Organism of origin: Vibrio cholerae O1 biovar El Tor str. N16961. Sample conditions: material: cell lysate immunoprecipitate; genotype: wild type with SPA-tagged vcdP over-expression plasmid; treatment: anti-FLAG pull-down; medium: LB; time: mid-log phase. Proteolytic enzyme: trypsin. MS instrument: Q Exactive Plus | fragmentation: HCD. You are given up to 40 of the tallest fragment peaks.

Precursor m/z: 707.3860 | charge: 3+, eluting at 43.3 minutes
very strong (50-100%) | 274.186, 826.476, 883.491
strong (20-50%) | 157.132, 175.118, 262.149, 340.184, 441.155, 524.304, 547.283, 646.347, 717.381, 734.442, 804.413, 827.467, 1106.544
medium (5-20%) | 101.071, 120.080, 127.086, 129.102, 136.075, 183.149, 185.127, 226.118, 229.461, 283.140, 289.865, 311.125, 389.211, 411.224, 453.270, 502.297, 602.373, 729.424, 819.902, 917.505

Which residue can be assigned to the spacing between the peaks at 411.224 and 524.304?
Measured gap 113.080 versus residue mass 113.084: a match to leucine or isoleucine (L/I).

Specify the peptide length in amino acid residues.
The peptide is 20 residues long.

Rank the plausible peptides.
1. APIELPIMDGSLGPQVIDVR | 98%

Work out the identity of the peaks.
[(883.49, "y8"), (274.19, "y2"), (826.48, "y7"), (734.44, "b7"), (1106.54, "b11-H2O"), (524.30, "b5"), (175.12, "y1"), (340.18, "int(PIE)"), (453.27, "int(PIEL)"), (502.30, "y4"), (226.12, "int(PQ)"), (389.21, "y3"), (411.22, "b4"), (729.42, "y6"), (101.07, "imm Q"), (283.14, "int(GPQ)")]

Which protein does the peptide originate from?
Citrate synthase (VC_2092, Q9KQA8), residues 16 to 35.

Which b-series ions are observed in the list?
b4, b5 and b7.

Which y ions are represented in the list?
y1, y2, y3, y4, y6, y7 and y8.